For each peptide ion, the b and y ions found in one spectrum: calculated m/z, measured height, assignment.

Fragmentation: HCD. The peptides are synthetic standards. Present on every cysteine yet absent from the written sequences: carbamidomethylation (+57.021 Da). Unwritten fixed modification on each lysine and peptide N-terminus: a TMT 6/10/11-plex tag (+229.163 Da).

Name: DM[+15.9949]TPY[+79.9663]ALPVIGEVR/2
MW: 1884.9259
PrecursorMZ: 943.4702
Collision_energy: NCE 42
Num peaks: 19
175.12 57 y1
274.19 71 y2
345.20 100 b1
403.23 6 y3
460.25 26 y4
492.23 14 b2
573.34 21 y5
593.28 11 b3
647.33 2 y11 2+
672.40 3 y6
769.46 47 y7
771.38 1 y13 2+
882.54 9 y8
933.36 2 b5
953.58 8 y9
1004.40 5 b6
1117.48 5 b7
1293.66 33 y11
1394.71 3 y12

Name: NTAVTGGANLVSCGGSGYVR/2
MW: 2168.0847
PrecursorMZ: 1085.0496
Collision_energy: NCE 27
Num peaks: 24
175.12 35 y1
274.19 8 y2
344.21 38 b1
445.26 38 b2
516.30 73 b3
581.30 8 y5
615.37 100 b4
716.41 58 b5
773.44 19 b6
830.46 15 b7
855.38 15 y8
901.49 19 b8
942.41 62 y9
1015.54 19 b9
1041.48 19 y10
1128.62 23 b10
1227.69 35 b11
1268.61 12 y12
1396.66 12 y14
1453.69 23 y15
1554.73 46 y16
1653.80 12 y17
1724.84 8 y18
1825.89 8 y19

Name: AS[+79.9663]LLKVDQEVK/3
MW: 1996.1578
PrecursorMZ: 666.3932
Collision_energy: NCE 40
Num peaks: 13
301.21 46 b1
376.28 100 y1
468.21 9 b2
475.34 40 y2
526.32 12 b5 2+
604.39 21 y3
652.40 24 y7 2+
694.37 4 b4
708.94 15 y8 2+
732.45 70 y4
765.49 19 y9 2+
847.47 25 y5
946.54 18 y6

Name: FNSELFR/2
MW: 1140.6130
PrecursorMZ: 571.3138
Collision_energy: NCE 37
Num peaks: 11
175.12 92 y1
322.19 7 y2
377.24 20 b1
435.27 34 y3
491.28 17 b2
564.31 3 y4
578.31 24 b3
651.35 8 y5
707.36 100 b4
765.39 18 y6
820.44 50 b5

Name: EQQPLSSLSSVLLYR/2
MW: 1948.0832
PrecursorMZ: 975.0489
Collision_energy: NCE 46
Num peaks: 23
175.12 55 y1
338.18 12 y2
359.21 100 b1
451.27 8 y3
487.27 74 b2
564.35 9 y4
615.33 88 b3
663.42 6 y5
712.38 7 b4
750.45 5 y6
825.47 14 b5
837.48 6 y7
912.50 10 b6
950.57 4 y8
999.53 11 b7
1037.60 5 y9
1112.61 2 b8
1124.63 7 y10
1199.65 3 b9
1237.72 2 y11
1286.68 2 b10
1334.77 12 y12
1590.89 2 y14